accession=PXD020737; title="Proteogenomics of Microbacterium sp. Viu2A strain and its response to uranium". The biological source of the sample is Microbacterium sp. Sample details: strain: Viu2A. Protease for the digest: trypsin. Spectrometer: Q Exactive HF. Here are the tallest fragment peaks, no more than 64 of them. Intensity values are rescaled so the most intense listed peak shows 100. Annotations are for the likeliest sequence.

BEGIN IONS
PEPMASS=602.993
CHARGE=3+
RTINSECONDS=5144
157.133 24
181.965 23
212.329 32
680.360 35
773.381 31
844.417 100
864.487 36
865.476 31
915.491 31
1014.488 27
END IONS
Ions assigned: 680.360 (y6); 773.381 (b7); 844.417 (b8); 864.487 (y8)
Candidate: LTGRSEEAVALVEAYAK
P(correct): 90%
PTMs: none; Formula: C79H131N21O27; Monoisotopic mass: 1805.9523 Da; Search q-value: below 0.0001; Neutral mass: 1805.957 Da